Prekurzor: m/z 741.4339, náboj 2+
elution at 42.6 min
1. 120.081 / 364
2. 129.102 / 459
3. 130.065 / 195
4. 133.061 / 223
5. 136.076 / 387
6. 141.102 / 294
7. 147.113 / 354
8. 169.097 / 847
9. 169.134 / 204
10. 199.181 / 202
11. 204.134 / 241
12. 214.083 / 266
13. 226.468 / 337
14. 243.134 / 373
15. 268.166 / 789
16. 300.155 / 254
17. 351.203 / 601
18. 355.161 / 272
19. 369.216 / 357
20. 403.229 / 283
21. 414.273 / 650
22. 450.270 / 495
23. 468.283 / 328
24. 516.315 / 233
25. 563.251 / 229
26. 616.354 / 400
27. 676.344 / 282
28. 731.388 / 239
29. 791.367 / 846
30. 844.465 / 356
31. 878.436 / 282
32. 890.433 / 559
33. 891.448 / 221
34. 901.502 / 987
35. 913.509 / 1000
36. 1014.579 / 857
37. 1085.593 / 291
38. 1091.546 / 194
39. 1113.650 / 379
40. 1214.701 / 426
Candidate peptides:
1. PAVTVIGIDTTPIGK [confident, 99%]
Modified residues: none | Precursor error: +2.1 ppm | Share of listed intensity explained: 54% | Cleavages seen: 10 of 14 | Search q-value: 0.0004 | Precursor neutral mass: 1480.853 Da
Ion assignments: 901.502 -> y9, 1014.579 -> y10, 169.097 -> b2, 268.166 -> b3, 414.273 -> y4, 351.203 -> b4-H2O, 450.270 -> b5-H2O, 129.102 -> y1-H2O, 1214.701 -> y12, 1113.650 -> y11, 369.216 -> b4, 844.465 -> y8, 147.113 -> y1, 468.283 -> b5, 141.102 -> a2, 300.155 -> internal-TTP, 204.134 -> y2, 731.388 -> y7

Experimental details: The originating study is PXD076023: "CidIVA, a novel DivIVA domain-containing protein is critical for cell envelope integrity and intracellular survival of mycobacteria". FLAG immunoprecipitation from cell lysates; reduction with TCEP, alkylation with iodoacetamide, trypsin digestion 16 h at 37 °C, C18 cleanup; LC-MS/MS on Orbitrap, Proteome Discoverer results. Sample conditions: organism: Mycobacterium smegmatis; material: cell lysate immunoprecipitate; treatment: anti-FLAG pull-down; time: 12 h growth. Digestion of the proteins employed trypsin. Spectra from orbitrap, fragmentation method HCD.